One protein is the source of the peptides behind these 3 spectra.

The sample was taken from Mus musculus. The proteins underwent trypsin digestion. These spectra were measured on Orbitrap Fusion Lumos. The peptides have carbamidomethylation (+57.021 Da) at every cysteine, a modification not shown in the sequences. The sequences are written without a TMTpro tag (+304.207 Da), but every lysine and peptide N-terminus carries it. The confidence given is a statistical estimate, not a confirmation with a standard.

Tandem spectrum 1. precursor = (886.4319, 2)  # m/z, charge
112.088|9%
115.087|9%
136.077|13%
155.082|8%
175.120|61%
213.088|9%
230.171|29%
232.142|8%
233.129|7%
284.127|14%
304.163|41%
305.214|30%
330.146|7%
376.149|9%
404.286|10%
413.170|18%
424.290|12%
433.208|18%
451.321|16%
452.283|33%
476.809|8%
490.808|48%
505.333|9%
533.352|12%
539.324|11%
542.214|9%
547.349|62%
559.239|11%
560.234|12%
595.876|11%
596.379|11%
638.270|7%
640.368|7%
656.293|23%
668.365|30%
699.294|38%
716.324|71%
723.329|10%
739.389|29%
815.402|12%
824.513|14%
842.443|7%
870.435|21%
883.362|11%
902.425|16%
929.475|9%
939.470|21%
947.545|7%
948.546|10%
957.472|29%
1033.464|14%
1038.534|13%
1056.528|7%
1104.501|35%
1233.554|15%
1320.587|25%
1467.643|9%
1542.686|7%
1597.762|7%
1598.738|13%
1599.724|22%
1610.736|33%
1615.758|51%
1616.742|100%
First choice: FSEAMSVPGEEER (very strong, 99%)
Fragment ions:
- 175.120: y1
- 304.163: y2
- 433.208: y3
- 716.324: y6
- 815.402: y7
- 902.425: y8
- 1033.464: y9
- 1104.501: y10
- 1233.554: y11
- 1320.587: y12
- 452.283: b1
- 539.324: b2
- 668.365: b3
- 739.389: b4
- 870.435: b5
- 957.472: b6
- 1056.528: b7
- 1597.762: b12
- 699.294: y6-NH3
- 939.470: b6-H2O
- 1038.534: b7-H2O
- 424.290: a1
- 640.368: a3
- 842.443: a5
- 929.475: a6
- 155.082: internal PG
- 284.127: internal PGE
- 413.170: internal PGEE
- 542.214: internal PGEEE
- 112.088: immonium R-NH3
- 305.214: cleaved tag

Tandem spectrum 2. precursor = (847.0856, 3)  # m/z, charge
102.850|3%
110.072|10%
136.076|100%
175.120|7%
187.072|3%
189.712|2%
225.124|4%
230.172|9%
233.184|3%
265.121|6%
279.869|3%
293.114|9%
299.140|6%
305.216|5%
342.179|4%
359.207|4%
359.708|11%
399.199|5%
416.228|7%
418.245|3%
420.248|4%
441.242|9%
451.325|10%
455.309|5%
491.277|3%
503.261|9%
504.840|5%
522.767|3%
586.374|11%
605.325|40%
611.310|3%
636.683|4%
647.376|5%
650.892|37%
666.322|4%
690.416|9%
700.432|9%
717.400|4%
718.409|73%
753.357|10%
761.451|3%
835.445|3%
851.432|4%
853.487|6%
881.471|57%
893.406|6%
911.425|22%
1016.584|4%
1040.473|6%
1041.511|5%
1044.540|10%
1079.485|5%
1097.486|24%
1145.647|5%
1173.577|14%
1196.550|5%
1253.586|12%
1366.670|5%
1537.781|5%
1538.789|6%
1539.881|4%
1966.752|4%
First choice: GENLYYEIGVGEGTSYSGPSR (very strong, 99%)
Fragment ions:
- 175.120: y1
- 359.207: y3
- 416.228: y4
- 503.261: y5
- 666.322: y6
- 753.357: y7
- 911.425: y9
- 1040.473: y10
- 1097.486: y11
- 1196.550: y12
- 1253.586: y13
- 1366.670: y14
- 491.277: b2
- 605.325: b3
- 718.409: b4
- 881.471: b5
- 1044.540: b6
- 1173.577: b7
- 342.179: y3-NH3
- 399.199: y4-NH3
- 893.406: y9-H2O
- 1079.485: y11-H2O
- 690.416: a4
- 187.072: internal GE
- 265.121: internal YE-CO
- 293.114: internal YE
- 136.076: immonium Y
- 305.216: cleaved tag

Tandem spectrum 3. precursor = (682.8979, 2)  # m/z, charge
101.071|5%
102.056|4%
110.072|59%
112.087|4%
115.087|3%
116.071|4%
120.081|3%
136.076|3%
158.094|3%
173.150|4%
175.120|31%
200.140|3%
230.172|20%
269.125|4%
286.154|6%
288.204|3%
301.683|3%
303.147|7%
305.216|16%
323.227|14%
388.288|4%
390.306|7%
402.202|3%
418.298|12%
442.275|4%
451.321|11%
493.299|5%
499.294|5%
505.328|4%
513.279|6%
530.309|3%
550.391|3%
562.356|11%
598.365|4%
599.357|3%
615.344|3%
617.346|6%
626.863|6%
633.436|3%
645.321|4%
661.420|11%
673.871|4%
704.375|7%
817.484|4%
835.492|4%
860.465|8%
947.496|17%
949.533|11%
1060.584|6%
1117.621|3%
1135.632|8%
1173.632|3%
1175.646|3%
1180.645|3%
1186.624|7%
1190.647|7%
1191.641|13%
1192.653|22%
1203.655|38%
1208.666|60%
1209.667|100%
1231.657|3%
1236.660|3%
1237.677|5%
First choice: LSGVSSNIQR (very strong, 99%)
Fragment ions:
- 175.120: y1
- 530.309: y4
- 617.346: y5
- 704.375: y6
- 860.465: y8
- 947.496: y9
- 418.298: b1
- 505.328: b2
- 562.356: b3
- 661.420: b4
- 835.492: b6
- 949.533: b7
- 158.094: y1-NH3
- 286.154: y2-NH3
- 513.279: y4-NH3
- 817.484: b6-H2O
- 1173.632: b9-NH3
- 390.306: a1
- 402.202: internal SSNI
- 101.071: immonium Q
- 112.087: immonium R-NH3
- 305.216: cleaved tag

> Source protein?
Rho GTPase-activating protein 33 (Arhgap33, Q80YF9).

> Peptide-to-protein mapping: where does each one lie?
LSGVSSNIQR (375-384), FSEAMSVPGEEER (433-445), GENLYYEIGVGEGTSYSGPSR (1101-1121).

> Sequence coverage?
44 of 1305 residues, which is 3%.